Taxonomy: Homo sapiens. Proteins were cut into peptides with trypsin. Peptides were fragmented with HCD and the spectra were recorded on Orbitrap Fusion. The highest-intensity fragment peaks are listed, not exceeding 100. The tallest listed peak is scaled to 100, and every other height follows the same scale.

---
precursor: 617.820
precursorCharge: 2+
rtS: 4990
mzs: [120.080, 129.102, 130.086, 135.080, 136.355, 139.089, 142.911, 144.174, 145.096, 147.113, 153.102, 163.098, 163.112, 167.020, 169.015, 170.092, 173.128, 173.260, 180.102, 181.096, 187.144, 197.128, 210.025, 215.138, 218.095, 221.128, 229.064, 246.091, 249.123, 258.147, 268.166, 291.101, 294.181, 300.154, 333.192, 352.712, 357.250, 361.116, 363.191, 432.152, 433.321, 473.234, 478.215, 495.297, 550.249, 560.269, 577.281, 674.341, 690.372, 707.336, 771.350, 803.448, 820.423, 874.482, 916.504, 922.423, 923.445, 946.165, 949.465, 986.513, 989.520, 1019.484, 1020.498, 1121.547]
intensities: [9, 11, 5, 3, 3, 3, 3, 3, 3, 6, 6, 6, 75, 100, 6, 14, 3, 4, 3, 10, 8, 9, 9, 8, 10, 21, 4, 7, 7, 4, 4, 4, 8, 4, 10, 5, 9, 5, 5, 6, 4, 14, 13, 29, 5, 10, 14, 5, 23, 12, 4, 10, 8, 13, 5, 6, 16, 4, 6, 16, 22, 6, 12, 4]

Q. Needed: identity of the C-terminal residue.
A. It is lysine (K).

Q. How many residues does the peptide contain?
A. Residue count: 11.

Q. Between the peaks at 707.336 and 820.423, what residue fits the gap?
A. That is a gap of 113.087, so it matches leucine or isoleucine (L/I) (residue mass 113.084).

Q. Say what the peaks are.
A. {"120.080": "imm F", "129.102": "y1-H2O", "130.086": "y1-NH3", "147.113": "y1", "187.144": "a2", "197.128": "b2-H2O", "215.138": "b2", "268.166": "b3-H2O", "473.234": "y4", "560.269": "y5", "707.336": "y6", "820.423": "y7", "949.465": "y8", "1020.498": "y9", "1121.547": "y10"}

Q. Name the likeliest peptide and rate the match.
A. ITAEIFSPNDK
Certainty: 99%
Another precursor seems to contribute: NMDAIIVDSEK, charge 2, m/z 617.80; its peaks: b2 246.091, b3 361.116, y3 363.191, b4 432.152, y4 478.215, y5 577.281, y7 803.448, y9 989.520